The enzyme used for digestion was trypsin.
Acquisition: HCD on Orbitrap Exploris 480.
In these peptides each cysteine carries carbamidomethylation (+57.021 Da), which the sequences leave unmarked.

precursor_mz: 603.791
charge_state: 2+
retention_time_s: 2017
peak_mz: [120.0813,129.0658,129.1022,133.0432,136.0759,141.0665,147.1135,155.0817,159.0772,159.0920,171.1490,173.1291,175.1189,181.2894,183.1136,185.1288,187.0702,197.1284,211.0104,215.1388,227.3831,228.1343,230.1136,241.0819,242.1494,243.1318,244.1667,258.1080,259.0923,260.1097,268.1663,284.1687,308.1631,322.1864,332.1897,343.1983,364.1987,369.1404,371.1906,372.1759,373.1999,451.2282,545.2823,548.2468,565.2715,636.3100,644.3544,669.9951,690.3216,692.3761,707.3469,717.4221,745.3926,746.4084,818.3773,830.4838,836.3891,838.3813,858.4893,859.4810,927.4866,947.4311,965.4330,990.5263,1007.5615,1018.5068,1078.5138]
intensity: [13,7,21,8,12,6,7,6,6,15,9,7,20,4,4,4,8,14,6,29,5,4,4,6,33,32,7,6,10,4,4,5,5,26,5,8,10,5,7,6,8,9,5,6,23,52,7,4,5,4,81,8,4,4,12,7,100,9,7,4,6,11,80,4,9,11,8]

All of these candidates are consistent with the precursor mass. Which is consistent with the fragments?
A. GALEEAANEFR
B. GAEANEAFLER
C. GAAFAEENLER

Candidate A, GALEEAANEFR.

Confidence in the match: 99%
Annotation: y1 175.1189, y2 322.1864, y3 451.2282, y4 565.2715, y5 636.3100, y6 707.3469, y7 836.3891, y8 965.4330, y9 1078.5138, b2 129.0658, b3 242.1494, b4 371.1906, y4-NH3 548.2468, y6-NH3 690.3216, y7-H2O 818.3773, a4 343.1983, int. AL 185.1288, int. LE-CO 215.1388, int. EE-H2O 241.0819, int. LE 243.1318, int. EE 259.0923, int. LEE 372.1759, Imm-F 120.0813